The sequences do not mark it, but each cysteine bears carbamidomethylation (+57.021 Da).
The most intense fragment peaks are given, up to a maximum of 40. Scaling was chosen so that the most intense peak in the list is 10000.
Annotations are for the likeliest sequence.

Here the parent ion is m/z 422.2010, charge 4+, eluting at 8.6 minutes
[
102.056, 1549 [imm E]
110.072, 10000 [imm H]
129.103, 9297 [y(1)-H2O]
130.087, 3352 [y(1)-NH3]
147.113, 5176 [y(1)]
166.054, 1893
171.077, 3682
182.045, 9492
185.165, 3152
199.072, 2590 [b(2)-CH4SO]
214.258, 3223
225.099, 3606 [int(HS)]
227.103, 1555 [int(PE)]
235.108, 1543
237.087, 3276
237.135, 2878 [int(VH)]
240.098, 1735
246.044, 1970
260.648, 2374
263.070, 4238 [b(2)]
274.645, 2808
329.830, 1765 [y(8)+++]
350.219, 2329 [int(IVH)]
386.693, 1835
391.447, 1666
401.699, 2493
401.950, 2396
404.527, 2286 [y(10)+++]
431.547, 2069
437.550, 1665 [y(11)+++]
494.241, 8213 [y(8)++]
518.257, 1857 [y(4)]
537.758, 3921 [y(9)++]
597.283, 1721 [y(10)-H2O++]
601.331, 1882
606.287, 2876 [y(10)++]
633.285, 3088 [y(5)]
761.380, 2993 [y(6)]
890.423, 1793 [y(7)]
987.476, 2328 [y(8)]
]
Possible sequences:
* DM[+15.9949]IVHSPEKDNQEK - 0.99
Mods: oxidation on M2
Elemental formula: C69H112N20O27S
Monoisotopic mass: 1684.7726 Da
Error: +1.3 ppm
Backbone bonds with an ion: 10 of 13

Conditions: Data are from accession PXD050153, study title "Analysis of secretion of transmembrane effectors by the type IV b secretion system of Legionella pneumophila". The material is from Legionella pneumophila. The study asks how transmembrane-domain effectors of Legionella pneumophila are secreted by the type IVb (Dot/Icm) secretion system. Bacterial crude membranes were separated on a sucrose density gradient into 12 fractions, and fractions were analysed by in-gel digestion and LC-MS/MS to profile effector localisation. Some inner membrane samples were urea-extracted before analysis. Protease used: trypsin. Tandem mass spectra were obtained on Q Exactive by means of HCD fragmentation.